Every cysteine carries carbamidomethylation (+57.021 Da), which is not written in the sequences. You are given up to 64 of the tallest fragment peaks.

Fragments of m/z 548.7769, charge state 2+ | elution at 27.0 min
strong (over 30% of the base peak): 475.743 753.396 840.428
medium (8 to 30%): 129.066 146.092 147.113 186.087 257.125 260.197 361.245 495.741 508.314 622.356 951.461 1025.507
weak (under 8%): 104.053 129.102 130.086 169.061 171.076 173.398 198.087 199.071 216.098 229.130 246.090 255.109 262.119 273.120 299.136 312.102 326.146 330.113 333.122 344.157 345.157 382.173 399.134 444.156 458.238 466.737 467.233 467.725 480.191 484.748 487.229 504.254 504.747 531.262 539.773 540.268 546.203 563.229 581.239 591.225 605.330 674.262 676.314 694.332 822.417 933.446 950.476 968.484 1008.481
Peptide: AGQSMNFTLK
ID confidence: 99%
Close rivals: none close
Mods: none | Formula: C47H77N13O15S | Theoretical neutral mass: 1095.5383 Da | Mass error: +0.9 ppm | Backbone bonds with an ion: 9 of 9 | Protein: Oligopeptide-binding protein AppA (appA1, A0A0D8FR19) | Taxon: Ferrimicrobium acidiphilum | Measured neutral mass: 1095.539 Da | Residues whose order the peaks leave open: none
Peak identities:
  147.113 y(1)
  260.197 y(2)
  361.245 y(3)
  508.314 y(4)
  622.356 y(5)
  753.396 y(6)
  840.428 y(7)
  968.484 y(8)
  484.748 y(8)^2+
  1025.507 y(9)
  129.066 b(2)
  257.125 b(3)
  344.157 b(4)
  129.102 y(1)-H2O
  130.086 y(1)-NH3
  605.330 y(5)-NH3
  822.417 y(7)-H2O
  950.476 y(8)-H2O
  951.461 y(8)-NH3
  475.743 y(8)-H2O^2+
  1008.481 y(9)-NH3
  504.254 y(9)-H2O^2+
  504.747 y(9)-NH3^2+
  326.146 b(4)-H2O
  229.130 a(3)
  539.773 p-H2O^2+
  540.268 p-NH3^2+
  186.087 int. GQ
  198.087 int. QS-H2O
  216.098 int. QS
  246.090 int. MN
  255.109 int. GQS-H2O
  262.119 int. NF
  273.120 int. GQS
  333.122 int. SMN
  480.191 int. SMNF
  104.053 M immonium

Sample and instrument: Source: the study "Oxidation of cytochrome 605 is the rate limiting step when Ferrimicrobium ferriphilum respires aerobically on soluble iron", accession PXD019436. In terms of species, the sample is from Ferrimicrobium acidiphilum DSM 19497. Sample conditions: run type: fraction series; strain: DSM 19497; material: cells; fraction: basic reverse phase fraction 09. The digest was prepared with trypsin. MS/MS on Orbitrap Fusion, fragmentation by HCD.